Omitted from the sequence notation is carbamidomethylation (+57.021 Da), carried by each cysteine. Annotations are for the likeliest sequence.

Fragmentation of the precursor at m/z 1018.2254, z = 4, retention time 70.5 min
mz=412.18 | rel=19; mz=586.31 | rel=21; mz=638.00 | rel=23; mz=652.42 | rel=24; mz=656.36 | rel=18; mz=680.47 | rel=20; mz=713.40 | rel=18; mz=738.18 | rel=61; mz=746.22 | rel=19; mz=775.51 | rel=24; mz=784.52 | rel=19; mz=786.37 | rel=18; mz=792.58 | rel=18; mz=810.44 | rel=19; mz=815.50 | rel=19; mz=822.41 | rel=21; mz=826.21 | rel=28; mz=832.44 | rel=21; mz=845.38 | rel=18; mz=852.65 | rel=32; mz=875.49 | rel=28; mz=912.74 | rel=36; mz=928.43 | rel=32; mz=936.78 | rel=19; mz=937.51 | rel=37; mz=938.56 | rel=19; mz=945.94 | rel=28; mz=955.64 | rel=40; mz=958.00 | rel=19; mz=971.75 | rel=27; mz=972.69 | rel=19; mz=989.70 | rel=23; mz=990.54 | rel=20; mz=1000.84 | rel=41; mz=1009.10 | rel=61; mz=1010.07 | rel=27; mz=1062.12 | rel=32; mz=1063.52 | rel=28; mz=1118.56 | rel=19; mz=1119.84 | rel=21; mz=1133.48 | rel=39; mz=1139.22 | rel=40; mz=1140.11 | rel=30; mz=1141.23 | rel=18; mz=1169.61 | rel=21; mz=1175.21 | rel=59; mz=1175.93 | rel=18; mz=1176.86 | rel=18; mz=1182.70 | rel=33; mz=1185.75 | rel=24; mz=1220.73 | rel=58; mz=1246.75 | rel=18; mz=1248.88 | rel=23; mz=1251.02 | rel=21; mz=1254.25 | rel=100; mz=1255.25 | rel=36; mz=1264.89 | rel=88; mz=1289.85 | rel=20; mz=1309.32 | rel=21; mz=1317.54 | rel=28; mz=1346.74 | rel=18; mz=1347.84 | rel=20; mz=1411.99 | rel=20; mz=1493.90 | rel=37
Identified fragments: y9+ (1118.56); y10+ +K (1246.75); y12++ +PM (738.18); y19++ (1175.21); y23+++ (912.74); y29+++ (1139.22); y32+++ +TDE (1254.25); b3+ +FYT (412.18); b5+ +DE (656.36); b6+ +G (713.40); b11-H2O+ (1317.54)
Peptide: FYTDEGNYDMVGNNTPVFFIRDPMKFPDFIHSQK 90%
Monoisotopic mass: 4068.8815 Da; Error: -2.2 ppm; Cleavages seen: 9 of 33; Precursor neutral mass: 4068.872 Da; Stretches of unproven order: F1-Y2, D4-E5, N7-V11, G12-T15, P16-D22, P23-M24, F26-K34

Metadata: This one is from Cutibacterium granulosum DSM 20700. Cleavage enzyme: trypsin. Note that the data were acquired on Orbitrap Fusion Lumos with CID fragmentation. Low-resolution MS/MS; allow 0.5 m/z on fragment masses.